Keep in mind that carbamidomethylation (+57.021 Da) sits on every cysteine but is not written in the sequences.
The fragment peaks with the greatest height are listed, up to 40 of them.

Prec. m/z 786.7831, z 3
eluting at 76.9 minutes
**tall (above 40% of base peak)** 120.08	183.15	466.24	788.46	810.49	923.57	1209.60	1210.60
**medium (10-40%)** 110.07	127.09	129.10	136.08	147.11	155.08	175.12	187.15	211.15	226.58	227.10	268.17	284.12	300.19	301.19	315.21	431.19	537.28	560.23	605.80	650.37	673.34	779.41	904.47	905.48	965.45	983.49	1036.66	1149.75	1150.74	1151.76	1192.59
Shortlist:
* KGALNVGAVLILPEGFELAPPD[Dehydrated]R [0.40]
* none of these [0.60]
Precursor neutral mass: 2357.327 Da
Interpreted peaks: 466.24 = y4 | 120.08 = b3-H2O++ | 1210.60 = y11 iso1 | 1209.60 = y11 | 183.15 = int(LP-CO) | 923.57 = b10 | 810.49 = b9 | 211.15 = int(LP) | 537.28 = y5 | 1036.66 = b11 | 1149.75 = b12 | 284.12 = int(PEG) | 650.37 = y6 | 983.49 = y9 | 560.23 = int(PEGFE) | 1192.59 = y11-NH3 | 175.12 = y1 | 779.41 = y7 | 227.10 = int(PE)

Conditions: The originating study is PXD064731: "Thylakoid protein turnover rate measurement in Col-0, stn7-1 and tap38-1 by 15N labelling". The sample comes from Arabidopsis thaliana. Experimental condition: strain: Col-0; genotype: wild type; treatment: 15N metabolic labelling. Proteolytic enzyme: trypsin. Fragmentation: HCD; instrument: Orbitrap Exploris 240.